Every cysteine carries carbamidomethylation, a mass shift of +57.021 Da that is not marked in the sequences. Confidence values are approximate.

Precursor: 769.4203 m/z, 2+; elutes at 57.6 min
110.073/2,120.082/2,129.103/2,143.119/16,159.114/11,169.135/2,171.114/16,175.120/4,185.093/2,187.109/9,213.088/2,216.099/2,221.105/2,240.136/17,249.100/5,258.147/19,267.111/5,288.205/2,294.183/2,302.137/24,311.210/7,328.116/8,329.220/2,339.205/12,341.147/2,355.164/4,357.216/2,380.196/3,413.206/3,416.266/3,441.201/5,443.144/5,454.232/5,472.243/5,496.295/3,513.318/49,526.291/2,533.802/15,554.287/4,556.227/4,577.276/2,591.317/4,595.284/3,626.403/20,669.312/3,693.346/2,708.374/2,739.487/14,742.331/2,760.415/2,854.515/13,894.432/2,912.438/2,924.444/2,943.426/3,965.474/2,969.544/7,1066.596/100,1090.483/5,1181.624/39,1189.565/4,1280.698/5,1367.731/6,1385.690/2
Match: GISVDPDDILPGALR
Conf.: secure
Chemical formula: C67H112N18O23
Theoretical neutral mass: 1536.8148 Da
Backbone bonds with an ion: 12 of 14
From protein: Ethanolamine kinase 2 (ETNK2, Q9NVF9)
Protein positions: 55-69
Species: Homo sapiens
Precursor neutral mass: 1536.826 Da
Peak assignments: a2 = 143.119, int. SV-CO = 159.114, b2 = 171.114, y1 = 175.120, int. DP-CO = 185.093, int. SV = 187.109, int. DP = 213.088, b3-H2O = 240.136, b3 = 258.147, y2 = 288.205, int. SVD = 302.137, int. DPD = 328.116, a4 = 329.220, b4-H2O = 339.205, b4 = 357.216, y4 = 416.266, int. PDDI = 441.201, int. DPDD = 443.144, b5-H2O = 454.232, b5 = 472.243, y5-NH3 = 496.295, y5 = 513.318, y10²⁺ = 533.802, int. PDDIL = 554.287, y11²⁺ = 591.317, y6 = 626.403, y7 = 739.487, p-H2O²⁺ = 760.415, y8 = 854.515, b9-H2O = 894.432, b9 = 912.438, y9 = 969.544, y10 = 1066.596, y11 = 1181.624, y12 = 1280.698, y13 = 1367.731

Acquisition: In terms of species, the sample is from Homo sapiens. Precursors were fragmented using HCD.